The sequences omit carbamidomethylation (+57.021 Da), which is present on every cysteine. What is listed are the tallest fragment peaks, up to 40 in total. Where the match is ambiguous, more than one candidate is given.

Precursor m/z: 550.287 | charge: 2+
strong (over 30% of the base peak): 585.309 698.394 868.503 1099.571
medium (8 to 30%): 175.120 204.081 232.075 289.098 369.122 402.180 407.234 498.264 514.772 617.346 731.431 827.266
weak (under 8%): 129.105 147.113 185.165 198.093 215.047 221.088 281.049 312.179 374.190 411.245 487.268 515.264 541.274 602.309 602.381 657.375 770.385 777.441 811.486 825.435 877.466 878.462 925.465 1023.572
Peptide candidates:
* ACGLLSSVHR, 99%
Chemical formula: C45H78N16O14S; Monoisotopic mass: 1098.5604 Da; Matched intensity: 72%
Annotation:
- y(1), 175.120
- a(2), 204.081
- b(2), 232.075
- b(3), 289.098
- y(2), 312.179
- a(4), 374.190
- b(4), 402.180
- y(3), 411.245
- a(5), 487.268
- y(9)(2+), 514.772
- b(5), 515.264
- parent-18(2+), 541.274
- y(5), 585.309
- y(6), 698.394
- b(8)-18, 770.385
- y(7), 811.486
- y(8), 868.503
- b(9), 925.465
- parent, 1099.571

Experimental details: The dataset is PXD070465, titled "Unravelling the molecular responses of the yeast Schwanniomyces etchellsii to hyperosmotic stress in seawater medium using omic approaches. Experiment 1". Experimental condition: organism: Schwanniomyces etchellsii; strain: CECT 11406; material: yeast cells. The protease used was trypsin. Spectrometer: TripleTOF 6600+.